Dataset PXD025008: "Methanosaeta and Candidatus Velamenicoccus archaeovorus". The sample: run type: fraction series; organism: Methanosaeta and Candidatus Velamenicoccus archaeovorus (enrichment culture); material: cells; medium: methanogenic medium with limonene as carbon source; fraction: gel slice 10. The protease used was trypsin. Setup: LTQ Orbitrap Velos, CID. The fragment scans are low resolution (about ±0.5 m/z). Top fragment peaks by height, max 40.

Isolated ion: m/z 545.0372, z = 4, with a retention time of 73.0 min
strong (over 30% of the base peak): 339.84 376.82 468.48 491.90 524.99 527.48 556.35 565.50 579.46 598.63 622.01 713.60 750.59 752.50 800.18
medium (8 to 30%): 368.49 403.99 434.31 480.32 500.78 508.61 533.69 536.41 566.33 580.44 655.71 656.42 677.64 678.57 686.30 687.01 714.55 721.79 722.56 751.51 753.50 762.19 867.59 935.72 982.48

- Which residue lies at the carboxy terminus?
  Residue: lysine (K).

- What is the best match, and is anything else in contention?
  RPLLVVGAELFDDPVM[Oxidation]FDK, firm, 99%

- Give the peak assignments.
  y4	556.35
y6	752.50
y6++	376.82
y7	867.59
y7++	434.31
y8	982.48
y8++	491.90
y9++	565.50
y10++	622.01
y11++	686.30
y12++	721.79
y13++	750.59
y14++	800.18
b4	480.32
b5	579.46
b6	678.57
b6++	339.84
b7++	368.49
b8++	403.99
b9	935.72
b9++	468.48
b10++	524.99
b11++	598.63
b13++	713.60
b14++	762.19
b5 isotope	580.44
y6 isotope	753.50

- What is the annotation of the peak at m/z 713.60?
  The peak at m/z 713.60 belongs to b13++, i.e. the first 13 residues (RPLLVVGAELFDD), charge 2+.